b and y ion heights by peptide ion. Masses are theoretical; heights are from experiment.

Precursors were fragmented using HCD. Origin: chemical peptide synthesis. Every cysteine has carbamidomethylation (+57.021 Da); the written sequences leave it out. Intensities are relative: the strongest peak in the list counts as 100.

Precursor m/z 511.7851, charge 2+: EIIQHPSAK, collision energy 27
[
mass=147.113, height=11.47 y1
mass=218.150, height=6.40 y2
mass=243.134, height=58.15 b2
mass=270.150, height=1.11 y5^2+
mass=305.182, height=9.45 y3
mass=334.180, height=8.09 y6^2+
mass=356.218, height=8.81 b3
mass=390.722, height=73.00 y7^2+
mass=402.235, height=93.41 y4
mass=447.264, height=19.76 y8^2+
mass=484.277, height=4.62 b4
mass=539.294, height=62.99 y5
mass=621.336, height=14.73 b5
mass=667.352, height=59.18 y6
mass=718.388, height=0.98 b6
mass=780.436, height=100.00 y7
mass=876.457, height=6.02 b8
mass=893.520, height=1.28 y8
]

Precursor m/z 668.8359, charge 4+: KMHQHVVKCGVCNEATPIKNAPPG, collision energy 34
[
mass=173.092, height=81.13 y2
mass=199.104, height=10.99 b3^2+
mass=270.145, height=100.00 y3
mass=292.164, height=4.23 y6^2+
mass=381.197, height=13.46 b6^2+
mass=397.232, height=32.34 y8^2+
mass=430.732, height=6.70 b7^2+
mass=488.906, height=5.02 b12^3+
mass=525.260, height=7.88 b4
mass=526.920, height=6.74 b13^3+
mass=569.934, height=11.49 b14^3+
mass=583.320, height=13.27 y6
mass=593.613, height=11.97 b15^3+
mass=603.305, height=6.33 b10^2+
mass=627.296, height=6.04 b16^3+
mass=652.839, height=17.25 b11^2+
mass=662.319, height=14.98 b5
mass=696.404, height=9.26 y7
mass=732.855, height=10.39 b12^2+
mass=761.388, height=13.22 b6
mass=778.054, height=5.96 b20^3+
mass=789.876, height=24.80 b13^2+
mass=793.457, height=44.92 y8
mass=854.397, height=24.52 b14^2+
mass=860.456, height=26.02 b7
mass=889.916, height=26.12 b15^2+
mass=894.504, height=10.15 y9
mass=940.440, height=13.44 b16^2+
mass=1045.508, height=15.46 b18^2+
]

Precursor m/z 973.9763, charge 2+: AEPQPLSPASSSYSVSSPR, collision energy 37
[
mass=175.119, height=4.18 y1
mass=201.087, height=5.76 b2
mass=272.172, height=7.70 y2
mass=298.140, height=4.17 b3
mass=359.204, height=4.47 y3
mass=426.198, height=2.75 b4
mass=446.236, height=7.83 y4
mass=545.304, height=4.61 y5
mass=612.796, height=9.48 y12^2+
mass=632.336, height=7.31 y6
mass=656.312, height=3.02 y13^2+
mass=723.367, height=1.25 b7
mass=761.381, height=6.58 y15^2+
mass=795.400, height=6.62 y7
mass=882.432, height=9.60 y8
mass=969.464, height=12.94 y9
mass=1056.496, height=17.41 y10
mass=1127.533, height=9.23 y11
mass=1224.585, height=100.00 y12
mass=1311.618, height=44.51 y13
mass=1424.702, height=9.68 y14
mass=1521.754, height=71.58 y15
mass=1649.813, height=1.72 y16
mass=1746.866, height=1.61 y17
]

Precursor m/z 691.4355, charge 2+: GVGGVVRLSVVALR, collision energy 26
[
mass=157.097, height=4.56 b2
mass=175.119, height=100.00 y1
mass=214.119, height=6.41 b3
mass=271.140, height=5.11 b4
mass=288.203, height=8.89 y2
mass=359.240, height=11.22 y3
mass=370.208, height=10.62 b5
mass=458.309, height=5.74 y4
mass=512.319, height=6.14 b11^2+
mass=547.838, height=5.76 b12^2+
mass=625.378, height=7.45 b7
mass=644.409, height=18.98 y6
mass=757.493, height=19.79 y7
mass=924.562, height=12.89 b10
mass=1094.668, height=21.90 b12
mass=1207.752, height=36.13 b13
]